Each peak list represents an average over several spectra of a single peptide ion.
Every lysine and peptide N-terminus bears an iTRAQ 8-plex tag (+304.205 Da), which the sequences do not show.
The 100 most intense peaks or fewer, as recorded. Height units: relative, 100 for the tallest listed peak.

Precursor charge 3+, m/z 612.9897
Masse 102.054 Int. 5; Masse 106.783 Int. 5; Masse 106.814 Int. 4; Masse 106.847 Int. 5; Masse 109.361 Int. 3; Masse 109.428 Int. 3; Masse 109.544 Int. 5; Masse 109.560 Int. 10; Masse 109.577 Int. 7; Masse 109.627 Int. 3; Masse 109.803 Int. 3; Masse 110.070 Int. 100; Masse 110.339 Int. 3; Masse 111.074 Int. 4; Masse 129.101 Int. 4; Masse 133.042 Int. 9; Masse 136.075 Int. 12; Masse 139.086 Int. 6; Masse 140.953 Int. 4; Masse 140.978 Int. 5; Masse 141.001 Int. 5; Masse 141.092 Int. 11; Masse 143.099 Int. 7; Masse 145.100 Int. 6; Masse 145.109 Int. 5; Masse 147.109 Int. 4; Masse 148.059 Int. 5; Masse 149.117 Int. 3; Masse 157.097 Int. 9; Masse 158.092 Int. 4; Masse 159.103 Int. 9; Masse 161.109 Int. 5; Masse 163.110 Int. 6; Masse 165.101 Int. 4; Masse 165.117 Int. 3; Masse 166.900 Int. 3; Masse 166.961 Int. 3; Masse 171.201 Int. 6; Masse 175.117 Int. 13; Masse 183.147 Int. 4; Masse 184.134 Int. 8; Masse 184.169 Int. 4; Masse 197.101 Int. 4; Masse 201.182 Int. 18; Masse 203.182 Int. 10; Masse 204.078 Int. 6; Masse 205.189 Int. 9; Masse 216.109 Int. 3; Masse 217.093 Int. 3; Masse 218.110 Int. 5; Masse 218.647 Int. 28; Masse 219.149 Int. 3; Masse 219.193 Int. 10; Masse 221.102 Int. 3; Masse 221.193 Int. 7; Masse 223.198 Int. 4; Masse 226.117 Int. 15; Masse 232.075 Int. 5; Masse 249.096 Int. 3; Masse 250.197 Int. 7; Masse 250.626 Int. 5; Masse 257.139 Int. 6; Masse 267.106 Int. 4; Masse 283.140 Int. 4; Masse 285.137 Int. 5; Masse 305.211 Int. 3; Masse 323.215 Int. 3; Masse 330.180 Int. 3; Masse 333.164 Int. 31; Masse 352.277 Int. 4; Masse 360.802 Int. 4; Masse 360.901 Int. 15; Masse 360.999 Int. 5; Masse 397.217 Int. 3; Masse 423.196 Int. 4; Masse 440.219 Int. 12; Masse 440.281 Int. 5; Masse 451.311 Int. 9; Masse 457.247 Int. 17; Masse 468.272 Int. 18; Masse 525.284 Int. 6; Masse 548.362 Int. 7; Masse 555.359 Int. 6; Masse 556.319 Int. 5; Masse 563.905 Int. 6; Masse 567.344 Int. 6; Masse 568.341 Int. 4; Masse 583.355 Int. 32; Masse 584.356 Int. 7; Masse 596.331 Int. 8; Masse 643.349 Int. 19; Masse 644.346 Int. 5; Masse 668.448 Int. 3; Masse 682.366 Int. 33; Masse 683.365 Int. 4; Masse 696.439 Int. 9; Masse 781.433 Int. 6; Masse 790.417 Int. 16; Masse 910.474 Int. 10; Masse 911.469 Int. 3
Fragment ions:
175.117  y1 +R
457.247  y4 +PQG
556.319  y5 +V
643.349  y6 +S
790.417  y7 +F
468.272  b1 +Y
567.344  b2 +V
682.366  b3 +D
781.433  b4 +V
910.474  b5 +E
158.092  y1-17
440.219  y4-17
440.281  a1
283.140  internal-PQG
102.054  immonium E
110.070  immonium H
136.075  immonium Y
305.211  cleaved tag
111.074  immonium H iso1
568.341  b2 iso1
644.346  y6 iso1
683.365  b3 iso1
911.469  b5 iso1
Call: YVDVEHFSVPQGR - 99%
Modifications: only the fixed ones
Formula: C76[13C]7H125N22[15N]O24
Matched intensity: 37%
Cleavages seen: 10 of 12

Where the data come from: Organism(s): Arabidopsis thaliana. The data were collected using HCD fragmentation.